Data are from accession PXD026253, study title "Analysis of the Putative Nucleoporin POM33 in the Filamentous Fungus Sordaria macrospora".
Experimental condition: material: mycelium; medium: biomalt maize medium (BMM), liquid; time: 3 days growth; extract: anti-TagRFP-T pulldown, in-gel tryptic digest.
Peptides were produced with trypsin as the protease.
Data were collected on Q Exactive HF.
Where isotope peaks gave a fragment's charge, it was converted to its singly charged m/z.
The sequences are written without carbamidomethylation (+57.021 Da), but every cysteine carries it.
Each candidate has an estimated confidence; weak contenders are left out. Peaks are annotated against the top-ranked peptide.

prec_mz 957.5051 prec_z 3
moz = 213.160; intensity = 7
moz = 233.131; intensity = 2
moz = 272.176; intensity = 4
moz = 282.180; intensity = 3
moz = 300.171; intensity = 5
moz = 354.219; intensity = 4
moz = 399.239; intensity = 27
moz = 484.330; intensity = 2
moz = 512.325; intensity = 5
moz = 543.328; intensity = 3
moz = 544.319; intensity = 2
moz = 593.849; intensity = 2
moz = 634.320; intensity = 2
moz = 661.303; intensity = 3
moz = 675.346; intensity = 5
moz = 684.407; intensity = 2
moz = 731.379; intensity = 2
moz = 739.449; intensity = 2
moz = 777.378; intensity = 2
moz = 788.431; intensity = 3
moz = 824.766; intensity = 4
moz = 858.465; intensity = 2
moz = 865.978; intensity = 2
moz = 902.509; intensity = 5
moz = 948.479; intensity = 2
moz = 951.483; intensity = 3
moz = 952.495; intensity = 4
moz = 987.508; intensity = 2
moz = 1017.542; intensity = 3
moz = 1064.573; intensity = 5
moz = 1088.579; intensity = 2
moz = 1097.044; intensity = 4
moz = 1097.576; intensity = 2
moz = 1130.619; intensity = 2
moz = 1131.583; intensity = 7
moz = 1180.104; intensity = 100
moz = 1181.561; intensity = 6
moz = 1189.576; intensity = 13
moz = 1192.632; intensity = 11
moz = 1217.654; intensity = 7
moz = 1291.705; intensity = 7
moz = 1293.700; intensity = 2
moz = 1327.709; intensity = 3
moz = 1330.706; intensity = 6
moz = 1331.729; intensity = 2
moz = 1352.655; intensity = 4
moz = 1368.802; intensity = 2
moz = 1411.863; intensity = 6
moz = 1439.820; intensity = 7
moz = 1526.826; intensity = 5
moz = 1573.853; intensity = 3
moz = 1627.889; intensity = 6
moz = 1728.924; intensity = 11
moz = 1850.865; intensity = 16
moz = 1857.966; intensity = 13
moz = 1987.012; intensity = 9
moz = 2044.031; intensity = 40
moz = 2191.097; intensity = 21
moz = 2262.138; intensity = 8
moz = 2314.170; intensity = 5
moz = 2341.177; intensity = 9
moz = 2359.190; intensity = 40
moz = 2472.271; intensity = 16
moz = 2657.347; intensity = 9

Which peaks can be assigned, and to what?
213.160 b_2; 272.176 internal LW-28; 282.180 internal LPA; 300.171 internal LW; 399.239 b_3; 484.330 a_4; 512.325 b_4; 634.320 y_6; 824.766 y_24^3; 1180.104 y_23^2; 1526.826 y_15; 1627.889 y_16; 1728.924 y_17; 1857.966 y_18; 1987.012 y_19; 2044.031 y_20; 2191.097 y_21; 2262.138 y_22; 2341.177 y_23-18; 2359.190 y_23; 2472.271 y_24

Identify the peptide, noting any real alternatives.
VLWLPAFGEETTSPVAATPIRPSTSSR, almost certain